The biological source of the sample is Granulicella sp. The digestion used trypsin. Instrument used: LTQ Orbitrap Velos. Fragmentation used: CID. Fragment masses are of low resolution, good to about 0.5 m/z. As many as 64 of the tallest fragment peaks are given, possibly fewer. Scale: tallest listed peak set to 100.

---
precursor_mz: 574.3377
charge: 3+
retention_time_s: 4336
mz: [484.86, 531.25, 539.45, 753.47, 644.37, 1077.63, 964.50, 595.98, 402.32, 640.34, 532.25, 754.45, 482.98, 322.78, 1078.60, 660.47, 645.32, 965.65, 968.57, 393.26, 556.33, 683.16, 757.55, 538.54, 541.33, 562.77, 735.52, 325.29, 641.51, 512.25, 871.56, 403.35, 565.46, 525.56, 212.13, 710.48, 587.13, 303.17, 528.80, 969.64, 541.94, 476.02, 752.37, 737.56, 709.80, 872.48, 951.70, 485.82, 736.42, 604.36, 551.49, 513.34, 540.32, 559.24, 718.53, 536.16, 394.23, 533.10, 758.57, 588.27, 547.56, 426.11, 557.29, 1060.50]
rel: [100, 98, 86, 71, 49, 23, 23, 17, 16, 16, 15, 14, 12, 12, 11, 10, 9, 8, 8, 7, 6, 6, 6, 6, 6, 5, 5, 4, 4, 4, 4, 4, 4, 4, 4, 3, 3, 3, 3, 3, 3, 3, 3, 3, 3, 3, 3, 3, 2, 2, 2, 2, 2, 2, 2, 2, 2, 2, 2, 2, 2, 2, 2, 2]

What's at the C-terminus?
Arginine (R)

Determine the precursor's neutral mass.
1719.991 Da, from (m/z − 1.00728) × 3.

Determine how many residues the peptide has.
The peptide is 15 residues long.

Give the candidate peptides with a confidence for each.
IPTSIQIPNLIEVQR (99%)

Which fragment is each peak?
303.17: y2; 322.78: y5²⁺; 402.32: y3; 403.35: y3+i; 482.98: b9²⁺; 484.86: y8²⁺; 512.25: b5; 531.25: y4; 532.25: y4+i; 539.45: b10²⁺; 541.33: y9²⁺; 595.98: b11²⁺; 640.34: b6; 641.51: b6+i; 644.37: y5; 645.32: y5+i; 660.47: b12²⁺; 753.47: b7; 754.45: b7+i; 757.55: y6; 758.57: y6+i; 871.56: y7; 872.48: y7+i; 964.50: b9; 965.65: b9+i; 968.57: y8; 969.64: y8+i; 1077.63: b10; 1078.60: b10+i